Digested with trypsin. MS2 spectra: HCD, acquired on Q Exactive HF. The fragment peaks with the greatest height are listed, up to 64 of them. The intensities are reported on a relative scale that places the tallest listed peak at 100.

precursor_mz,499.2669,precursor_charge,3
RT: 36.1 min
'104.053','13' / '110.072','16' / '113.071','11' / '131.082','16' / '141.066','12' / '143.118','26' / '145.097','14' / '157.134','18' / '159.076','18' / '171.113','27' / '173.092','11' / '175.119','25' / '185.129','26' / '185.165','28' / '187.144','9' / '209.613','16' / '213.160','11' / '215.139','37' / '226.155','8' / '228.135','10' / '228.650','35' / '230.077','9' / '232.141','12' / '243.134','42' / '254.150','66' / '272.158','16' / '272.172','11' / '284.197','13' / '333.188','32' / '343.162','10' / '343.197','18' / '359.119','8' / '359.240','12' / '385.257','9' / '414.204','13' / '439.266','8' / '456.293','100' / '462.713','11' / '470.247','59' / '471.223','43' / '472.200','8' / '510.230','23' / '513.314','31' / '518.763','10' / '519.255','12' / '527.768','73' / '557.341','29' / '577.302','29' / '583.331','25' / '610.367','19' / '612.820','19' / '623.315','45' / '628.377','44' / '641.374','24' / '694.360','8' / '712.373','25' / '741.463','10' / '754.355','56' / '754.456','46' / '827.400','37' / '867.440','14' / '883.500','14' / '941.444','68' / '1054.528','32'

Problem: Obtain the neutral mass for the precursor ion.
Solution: 1494.779 Da; that is (m/z − 1.00728) times 3.

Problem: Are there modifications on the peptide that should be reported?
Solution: No, nothing to report.

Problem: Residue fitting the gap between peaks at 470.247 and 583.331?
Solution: The gap equals 113.084 and corresponds to leucine or isoleucine (L/I), which has a residue mass of 113.084.

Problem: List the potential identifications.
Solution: GTLAVLNDEIHTGR
Est. probability: 99%

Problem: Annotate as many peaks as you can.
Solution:
- 175.119: y1
- 232.141: y2
- 333.188: y3
- 470.247: y4
- 583.331: y5
- 712.373: y6
- 827.400: y7
- 414.204: y7 2+
- 941.444: y8
- 471.223: y8 2+
- 1054.528: y9
- 527.768: y9 2+
- 577.302: y10 2+
- 612.820: y11 2+
- 159.076: b2
- 272.158: b3
- 343.197: b4
- 694.360: y6-H2O
- 462.713: y8-NH3 2+
- 518.763: y9-H2O 2+
- 519.255: y9-NH3 2+
- 141.066: b2-H2O
- 254.150: b3-H2O
- 131.082: a2
- 143.118: internal AV-CO
- 157.134: internal LA-CO
- 171.113: internal AV
- 185.129: internal LA
- 185.165: internal VL-CO
- 187.144: internal TL-CO
- 213.160: internal VL
- 215.139: internal TL
- 228.135: internal LN
- 230.077: internal ND
- 284.197: internal LAV
- 343.162: internal LND
- 359.119: internal NDE
- 110.072: imm(H)
Apparently also in the isolation window: LELQQLPR [z=2] - b2 243.134, y2 272.172, y3 385.257, y4 513.314, y5 641.374, y6 754.456, y7 883.500